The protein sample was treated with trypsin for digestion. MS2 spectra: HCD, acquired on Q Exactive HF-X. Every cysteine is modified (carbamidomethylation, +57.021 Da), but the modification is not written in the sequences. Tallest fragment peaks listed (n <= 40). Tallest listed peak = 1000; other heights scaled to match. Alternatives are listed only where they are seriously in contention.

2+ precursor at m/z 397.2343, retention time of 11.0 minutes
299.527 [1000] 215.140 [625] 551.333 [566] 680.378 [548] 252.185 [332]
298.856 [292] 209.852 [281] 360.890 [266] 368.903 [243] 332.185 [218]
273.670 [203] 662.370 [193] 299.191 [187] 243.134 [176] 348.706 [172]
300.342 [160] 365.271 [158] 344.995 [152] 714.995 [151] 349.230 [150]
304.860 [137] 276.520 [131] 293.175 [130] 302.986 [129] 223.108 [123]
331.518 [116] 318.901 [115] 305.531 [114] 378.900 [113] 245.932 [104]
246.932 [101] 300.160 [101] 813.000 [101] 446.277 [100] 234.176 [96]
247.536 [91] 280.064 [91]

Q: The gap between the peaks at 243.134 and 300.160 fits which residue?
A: Here the gap is 57.026, a match for glycine (G) with its residue mass of 57.021.

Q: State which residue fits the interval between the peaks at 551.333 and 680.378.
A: The two peaks differ by 129.045; this matches glutamate (E), residue mass 129.043.

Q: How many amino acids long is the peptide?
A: 7 residues.

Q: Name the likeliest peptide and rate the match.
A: LEGELTK(+4) (almost certain)

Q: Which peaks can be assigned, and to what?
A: 215.140: a2+ | 551.333: y5+ | 680.378: y6+ | 252.185: y2+ | 332.185: y6-NH3++ | 662.370: y6-H2O+ | 243.134: b2+ | 365.271: y3+ | 300.160: b3+ | 234.176: y2-H2O+

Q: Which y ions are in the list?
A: y2, y3, y5 and y6.

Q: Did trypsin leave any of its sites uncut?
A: No missed sites.